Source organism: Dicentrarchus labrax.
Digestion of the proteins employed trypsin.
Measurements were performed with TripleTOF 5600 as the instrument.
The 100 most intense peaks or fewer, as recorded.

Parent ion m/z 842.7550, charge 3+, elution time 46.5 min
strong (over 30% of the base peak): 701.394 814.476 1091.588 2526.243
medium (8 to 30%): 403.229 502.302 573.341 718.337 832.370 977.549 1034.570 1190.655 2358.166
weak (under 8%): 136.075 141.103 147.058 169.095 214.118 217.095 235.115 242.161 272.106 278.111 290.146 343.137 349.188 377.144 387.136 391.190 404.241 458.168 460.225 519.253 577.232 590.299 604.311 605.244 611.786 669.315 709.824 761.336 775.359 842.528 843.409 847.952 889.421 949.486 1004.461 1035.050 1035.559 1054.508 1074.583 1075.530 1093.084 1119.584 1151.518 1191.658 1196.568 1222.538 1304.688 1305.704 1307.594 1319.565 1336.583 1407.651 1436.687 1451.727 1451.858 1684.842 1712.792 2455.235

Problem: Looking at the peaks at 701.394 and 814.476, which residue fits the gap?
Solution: They sit 113.082 apart, and that matches leucine or isoleucine (L/I) (residue mass 113.084).

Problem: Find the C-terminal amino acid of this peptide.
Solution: The residue is arginine (R).

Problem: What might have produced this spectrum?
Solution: APC(pam)DFNLKDFNVGGYIQAVLDR
Confidence in the match: 0.99

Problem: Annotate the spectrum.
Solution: 290.15 = y2 | 403.23 = y3 | 502.30 = y4 | 573.34 = y5 | 701.39 = y6 | 814.48 = y7 | 977.55 = y8 | 1034.57 = y9 | 1091.59 = y10 | 1190.66 = y11 | 1304.69 = y12 | 847.95 = y15^2+ | 1035.05 = y18^2+ | 2358.17 = y20 | 2455.24 = y21 | 169.10 = b2 | 343.14 = b3 | 458.17 = b4 | 605.24 = b5 | 832.37 = b7 | 1222.54 = b10 | 611.79 = b10^2+ | 1336.58 = b11 | 718.34 = b12^2+ | 775.36 = b14^2+ | 1712.79 = b15 | 1319.57 = b11-17 | 709.82 = b12-17^2+ | 1004.46 = b18-17^2+ | 141.10 = a2 | 2526.24 = prec | 214.12 = NV internal | 272.11 = PC(pam) internal | 377.14 = DFN internal | 387.14 = PC(pam)D internal | 761.34 = PC(pam)DFNL internal | 136.08 = immonium Y | 1035.56 = y18^2+ 13C | 1191.66 = y11 13C

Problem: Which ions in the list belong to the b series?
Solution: b2, b3, b4, b5, b7, b10, b11, b12, b14 and b15.

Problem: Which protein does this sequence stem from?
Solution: Alpha-1,4 glucan phosphorylase (sf1, A0A8C4HS23), residues 650 to 671 (not unique: other genes encoding it, 9).

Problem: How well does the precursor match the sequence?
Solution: Calculated m/z: 842.7530; error: +2.3 ppm.